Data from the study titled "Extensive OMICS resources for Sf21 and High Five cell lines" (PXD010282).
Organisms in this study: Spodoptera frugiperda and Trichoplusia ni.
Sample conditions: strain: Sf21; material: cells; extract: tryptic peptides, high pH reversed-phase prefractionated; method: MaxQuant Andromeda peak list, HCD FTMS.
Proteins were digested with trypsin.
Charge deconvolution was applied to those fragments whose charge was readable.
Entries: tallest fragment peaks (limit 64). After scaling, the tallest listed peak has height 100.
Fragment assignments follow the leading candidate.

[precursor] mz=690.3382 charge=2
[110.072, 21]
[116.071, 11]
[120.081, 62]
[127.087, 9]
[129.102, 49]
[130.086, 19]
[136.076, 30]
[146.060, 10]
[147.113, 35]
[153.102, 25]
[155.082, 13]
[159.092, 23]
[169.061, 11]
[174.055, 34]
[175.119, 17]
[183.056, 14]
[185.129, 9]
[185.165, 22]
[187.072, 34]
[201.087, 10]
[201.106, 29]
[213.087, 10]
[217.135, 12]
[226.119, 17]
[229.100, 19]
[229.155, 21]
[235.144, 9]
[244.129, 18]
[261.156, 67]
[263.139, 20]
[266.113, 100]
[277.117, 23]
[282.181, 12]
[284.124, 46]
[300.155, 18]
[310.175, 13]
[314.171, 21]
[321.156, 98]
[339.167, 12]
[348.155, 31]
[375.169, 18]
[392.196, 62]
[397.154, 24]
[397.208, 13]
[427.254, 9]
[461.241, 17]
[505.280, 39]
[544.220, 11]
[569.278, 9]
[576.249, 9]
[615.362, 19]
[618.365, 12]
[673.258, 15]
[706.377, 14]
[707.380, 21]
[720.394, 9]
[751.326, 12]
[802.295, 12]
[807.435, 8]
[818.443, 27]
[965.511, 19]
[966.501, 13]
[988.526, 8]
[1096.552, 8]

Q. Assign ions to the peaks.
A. imm F at 120.081, internal-GP-CO at 127.087, y1-H2O at 129.102, y1-NH3 at 130.086, y1 at 147.113, internal-GP at 155.082, b2-H2O at 169.061, internal-AI at 185.129, b2 at 187.072, internal-EA at 201.087, internal-PM-CO at 201.106, internal-PM at 229.100, y2-NH3 at 244.129, y2 at 261.156, b3-H2O at 266.113, internal-FE at 277.117, b3 at 284.124, internal-EAI at 314.171, internal-FEA at 348.155, y3-NH3 at 375.169, y3 at 392.196, b4-H2O at 397.154, internal-EAII at 427.254, internal-FEAI at 461.241, y4 at 505.280, b5-H2O at 544.220, internal-PMFEA at 576.249, y5 at 618.365, b6-H2O at 673.258, y7 at 818.443, y8 at 965.511, y9 at 1096.552

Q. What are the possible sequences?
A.
- EGPMFEAIIMNK, 99%

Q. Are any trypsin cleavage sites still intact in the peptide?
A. The peptide contains none.